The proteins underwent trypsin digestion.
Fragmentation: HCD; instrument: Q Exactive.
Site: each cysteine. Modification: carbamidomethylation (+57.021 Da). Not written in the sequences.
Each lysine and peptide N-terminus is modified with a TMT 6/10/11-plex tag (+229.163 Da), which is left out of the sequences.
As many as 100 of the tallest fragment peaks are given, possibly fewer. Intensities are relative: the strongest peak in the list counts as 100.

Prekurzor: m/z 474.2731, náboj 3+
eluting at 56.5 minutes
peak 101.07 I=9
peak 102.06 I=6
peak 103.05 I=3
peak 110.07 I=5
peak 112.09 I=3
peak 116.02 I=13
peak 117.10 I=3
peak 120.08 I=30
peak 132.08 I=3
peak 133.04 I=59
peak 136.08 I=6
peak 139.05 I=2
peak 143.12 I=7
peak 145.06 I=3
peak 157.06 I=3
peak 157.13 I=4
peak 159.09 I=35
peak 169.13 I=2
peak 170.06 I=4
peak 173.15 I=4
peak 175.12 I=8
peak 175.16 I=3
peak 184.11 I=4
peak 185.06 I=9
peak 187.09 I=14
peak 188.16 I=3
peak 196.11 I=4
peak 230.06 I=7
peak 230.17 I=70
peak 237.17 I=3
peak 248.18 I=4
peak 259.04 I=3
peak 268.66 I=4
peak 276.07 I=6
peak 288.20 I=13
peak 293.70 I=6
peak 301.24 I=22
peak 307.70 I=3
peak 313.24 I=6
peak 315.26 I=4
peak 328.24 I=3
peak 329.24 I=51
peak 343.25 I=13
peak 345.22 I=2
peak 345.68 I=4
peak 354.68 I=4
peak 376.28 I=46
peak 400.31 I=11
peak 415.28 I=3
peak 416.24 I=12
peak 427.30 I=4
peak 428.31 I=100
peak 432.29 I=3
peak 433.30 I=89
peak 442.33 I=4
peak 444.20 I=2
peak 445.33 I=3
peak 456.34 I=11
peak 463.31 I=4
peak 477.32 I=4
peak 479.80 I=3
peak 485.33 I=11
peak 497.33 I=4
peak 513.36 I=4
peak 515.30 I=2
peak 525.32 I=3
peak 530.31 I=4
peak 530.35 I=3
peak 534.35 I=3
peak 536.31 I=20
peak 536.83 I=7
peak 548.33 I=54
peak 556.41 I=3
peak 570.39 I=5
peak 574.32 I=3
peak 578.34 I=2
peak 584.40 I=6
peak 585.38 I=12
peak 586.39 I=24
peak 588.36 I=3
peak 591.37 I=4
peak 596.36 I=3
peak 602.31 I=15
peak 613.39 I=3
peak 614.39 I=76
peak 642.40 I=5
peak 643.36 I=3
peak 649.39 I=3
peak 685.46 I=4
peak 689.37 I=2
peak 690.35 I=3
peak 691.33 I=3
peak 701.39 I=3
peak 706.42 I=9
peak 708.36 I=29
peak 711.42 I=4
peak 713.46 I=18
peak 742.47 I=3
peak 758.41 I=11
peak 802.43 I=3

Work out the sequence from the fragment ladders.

Precursor m/z 474.2731, charge 3+, neutral mass 1419.797 Da.

y ions in order from the C-terminus, measured from water plus a proton (19.018):
y1 376.28: +357.26 = K(+229.16)
y2 433.30: +57.02 = G
y3 548.33: +115.03 = D
y4 708.36: +160.03 = C(+57.02)
End of the y ladder to MH+: 712.44 = a stretch of undetermined residues

b series read N-terminus first; origin at a proton (1.007):
b1 329.24: +328.23 = V with the terminal +229.16
b2 428.31: +99.07 = V
b3 614.39: +186.08 = W
b4 713.46: +99.07 = V

The assignment is VVWVCDGK, and calculation gives its mass as 1419.795 Da.

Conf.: confident
Fragment ions: 133.04 imm C(cam) | 159.09 imm W | 230.17 cleaved tag | 276.07 internal-CD | 301.24 a1 | 329.24 b1 | 345.68 y4-H2O(2+) | 354.68 y4(2+) | 376.28 y1 | 400.31 a2 | 428.31 b2 | 433.30 y2 | 530.31 y3-H2O | 548.33 y3 | 586.39 a3 | 614.39 b3 | 685.46 a4 | 690.35 y4-H2O | 691.33 y4-NH3 | 708.36 y4 | 713.46 b4